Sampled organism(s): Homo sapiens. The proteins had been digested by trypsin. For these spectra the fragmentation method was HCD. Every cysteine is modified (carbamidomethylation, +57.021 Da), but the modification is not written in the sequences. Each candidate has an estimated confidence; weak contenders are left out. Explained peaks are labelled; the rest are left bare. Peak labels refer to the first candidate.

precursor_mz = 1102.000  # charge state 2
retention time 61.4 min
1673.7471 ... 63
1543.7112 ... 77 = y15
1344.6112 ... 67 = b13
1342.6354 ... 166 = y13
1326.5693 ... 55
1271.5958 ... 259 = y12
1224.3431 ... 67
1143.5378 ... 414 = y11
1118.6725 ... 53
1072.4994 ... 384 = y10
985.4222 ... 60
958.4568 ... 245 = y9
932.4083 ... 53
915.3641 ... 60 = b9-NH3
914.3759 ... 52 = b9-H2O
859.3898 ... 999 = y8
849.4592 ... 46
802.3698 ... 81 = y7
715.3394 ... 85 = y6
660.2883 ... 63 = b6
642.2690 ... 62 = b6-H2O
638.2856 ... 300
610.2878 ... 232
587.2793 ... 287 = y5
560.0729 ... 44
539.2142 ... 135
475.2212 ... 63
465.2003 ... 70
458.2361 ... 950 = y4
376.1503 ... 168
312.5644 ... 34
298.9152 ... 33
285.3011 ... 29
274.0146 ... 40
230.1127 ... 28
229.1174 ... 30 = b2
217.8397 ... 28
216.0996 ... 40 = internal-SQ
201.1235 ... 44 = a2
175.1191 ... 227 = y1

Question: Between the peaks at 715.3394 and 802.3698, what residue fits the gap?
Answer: The spacing of 87.0304 matches serine (S), whose residue mass is 87.0320.

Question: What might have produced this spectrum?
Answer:
1. EVSSQESNAQANVGSQEPADR (0.99)

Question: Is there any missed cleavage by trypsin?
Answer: Zero missed sites.

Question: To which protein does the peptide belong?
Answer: Cyclic nucleotide-gated channel alpha-3 (CNGA3, Q16281), residues 109 to 129.

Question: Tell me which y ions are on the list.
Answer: y1, y4, y5, y6, y7, y8, y9, y10, y11, y12, y13 and y15.

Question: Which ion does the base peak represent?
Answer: The peak at m/z 859.3898 is y8: the last 8 residues (GSQEPADR), charge 1+.